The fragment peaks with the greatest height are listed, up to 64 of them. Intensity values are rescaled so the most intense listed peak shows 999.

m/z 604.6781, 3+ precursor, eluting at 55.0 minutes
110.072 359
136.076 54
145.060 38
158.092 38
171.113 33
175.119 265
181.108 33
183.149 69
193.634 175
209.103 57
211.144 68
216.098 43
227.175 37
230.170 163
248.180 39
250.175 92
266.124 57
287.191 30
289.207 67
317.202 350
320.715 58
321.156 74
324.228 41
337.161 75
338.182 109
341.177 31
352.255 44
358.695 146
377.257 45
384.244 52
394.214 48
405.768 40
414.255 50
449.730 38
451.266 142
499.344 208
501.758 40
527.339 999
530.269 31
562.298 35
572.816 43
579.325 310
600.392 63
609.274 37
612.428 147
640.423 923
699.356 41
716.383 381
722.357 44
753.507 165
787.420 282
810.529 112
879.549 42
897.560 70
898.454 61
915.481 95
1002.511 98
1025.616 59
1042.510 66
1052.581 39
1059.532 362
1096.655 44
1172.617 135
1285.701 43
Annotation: y1 at 175.119, y2 at 338.182, y3 at 451.266, y4 at 579.325, y5 at 716.383, y5²⁺ at 358.695, y6 at 787.420, y6²⁺ at 394.214, y7 at 915.481, y8 at 1002.511, y8²⁺ at 501.758, y9 at 1059.532, y9²⁺ at 530.269, y10 at 1172.617, y11 at 1285.701, b1 at 317.202, b2 at 414.255, b3 at 527.339, b4 at 640.423, b5 at 753.507, b6 at 810.529, b7 at 897.560, b8 at 1025.616, b9 at 1096.655, y1-NH3 at 158.092, y2-NH3 at 321.156, y4-NH3 at 562.298, y5-NH3 at 699.356, y7-NH3 at 898.454, y7-NH3²⁺ at 449.730, y9-NH3 at 1042.510, b7-H2O at 879.549, a1 at 289.207, a3 at 499.344, a4 at 612.428, int GS at 145.060, int LG at 171.113, int AH-CO at 181.108, int PI-CO at 183.149, int AH at 209.103, int PI at 211.144, int SQ at 216.098, int IL at 227.175, int HQ at 266.124, int PIL at 324.228, int QAH at 337.161, H immonium at 110.072, Y immonium at 136.076, cleaved tag at 230.170
Top candidate: [TMT6plex]-SPILLGSQAHQIYR
How sure: 0.99
Modified residues: a TMT 6/10/11-plex tag on the N-terminus
Mass error: -7.3 ppm
Matched intensity: 90%

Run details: The origin of the sample is Equus caballus. Sample conditions: strain: Warmblood; material: gluteus medius muscle; mixed groups: myofibrillar myopathy and control horses in one TMT10 set; extract: RIPA buffer protein extract, tryptic peptides. Cleaved with trypsin. The mass spectrometer used for acquisition was Q Exactive HF.